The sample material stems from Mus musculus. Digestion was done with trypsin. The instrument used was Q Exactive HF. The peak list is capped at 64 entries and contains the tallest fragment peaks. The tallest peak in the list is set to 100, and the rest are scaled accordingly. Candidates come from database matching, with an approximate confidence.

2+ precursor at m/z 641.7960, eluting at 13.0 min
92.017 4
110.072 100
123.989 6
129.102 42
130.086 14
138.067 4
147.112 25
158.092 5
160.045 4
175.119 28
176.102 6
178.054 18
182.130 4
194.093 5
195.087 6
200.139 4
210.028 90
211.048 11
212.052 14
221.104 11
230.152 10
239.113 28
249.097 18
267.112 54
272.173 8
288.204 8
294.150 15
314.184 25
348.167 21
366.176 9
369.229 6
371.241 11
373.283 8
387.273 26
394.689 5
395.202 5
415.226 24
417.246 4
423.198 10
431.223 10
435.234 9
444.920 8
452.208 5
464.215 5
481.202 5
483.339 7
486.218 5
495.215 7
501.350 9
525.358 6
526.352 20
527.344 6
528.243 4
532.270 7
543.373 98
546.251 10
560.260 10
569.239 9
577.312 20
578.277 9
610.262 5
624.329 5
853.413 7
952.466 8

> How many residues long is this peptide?
A total of 11 residues.

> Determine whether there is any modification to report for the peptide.
Yes, it bears oxidation on M10.

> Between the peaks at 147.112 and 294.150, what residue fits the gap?
A gap of 147.038 fits methionine (M) with oxidation, residue mass 147.035.

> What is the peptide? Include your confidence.
HEVGHIDNSM(ox)K
Reliability: very strong, 99%
Lower-ranked matches: nothing close

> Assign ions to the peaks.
{"110.072": "imm. H", "267.112": "b2", "129.102": "y1-H2O", "239.113": "a2", "147.112": "y1", "348.167": "b3-H2O", "249.097": "b2-H2O", "294.150": "y2", "130.086": "y1-NH3", "230.152": "y2-CH4SO", "546.251": "y5-CH4SO", "560.260": "b5", "431.223": "y4-CH4SO", "423.198": "b4", "366.176": "b3", "853.413": "y8-CH4SO", "495.215": "y4", "394.689": "b7++", "486.218": "b9-H2O++", "395.202": "a4", "610.262": "y5"}

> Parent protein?
Endoplasmic reticulum-Golgi intermediate compartment protein 1 (Ergic1, Q9DC16), residues 96 to 106.

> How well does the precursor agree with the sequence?
Since the calculated m/z is 641.7959, the error works out to +0.2 ppm.

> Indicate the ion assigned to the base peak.
The ion at m/z 110.072 is imm. H, corresponding to the immonium ion of histidine.

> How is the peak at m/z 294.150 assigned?
The annotation at m/z 294.150 is y2, which stands for the last 2 residues (MK), charge 1+.